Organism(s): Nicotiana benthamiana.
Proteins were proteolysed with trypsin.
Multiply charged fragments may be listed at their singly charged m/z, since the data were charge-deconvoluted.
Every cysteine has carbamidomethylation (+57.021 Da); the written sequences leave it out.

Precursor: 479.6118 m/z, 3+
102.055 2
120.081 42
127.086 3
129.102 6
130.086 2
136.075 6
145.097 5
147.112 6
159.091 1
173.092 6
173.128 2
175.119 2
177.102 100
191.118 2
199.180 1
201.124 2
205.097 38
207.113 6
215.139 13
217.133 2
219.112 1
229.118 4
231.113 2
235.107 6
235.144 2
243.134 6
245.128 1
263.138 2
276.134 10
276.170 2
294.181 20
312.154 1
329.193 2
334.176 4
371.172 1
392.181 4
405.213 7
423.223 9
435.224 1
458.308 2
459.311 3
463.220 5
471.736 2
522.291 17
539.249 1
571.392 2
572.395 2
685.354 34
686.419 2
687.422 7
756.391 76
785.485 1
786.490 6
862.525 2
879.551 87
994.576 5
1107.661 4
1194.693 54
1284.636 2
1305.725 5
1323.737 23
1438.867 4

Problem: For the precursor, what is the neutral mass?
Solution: 1435.814 Da = 3 × (m/z − 1.00728).

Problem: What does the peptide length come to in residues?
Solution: Number of residues: 13.

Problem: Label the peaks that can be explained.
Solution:
m/z 175.119: y1
m/z 329.193: y3
m/z 879.551: y8
m/z 994.576: y9
m/z 1107.661: y10
m/z 1194.693: y11
m/z 1323.737: y12
m/z 243.134: b2
m/z 862.525: y8-NH3
m/z 1305.725: y12-H2O
m/z 312.154: b3-H2O
m/z 215.139: a2
m/z 102.055: imm E

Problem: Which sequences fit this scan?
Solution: IESLDPALLRPGR
Match confidence: 99%

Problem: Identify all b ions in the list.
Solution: b2.

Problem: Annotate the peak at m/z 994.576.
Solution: It is y9 at m/z 994.576: the last 9 residues (DPALLRPGR), charge 1+.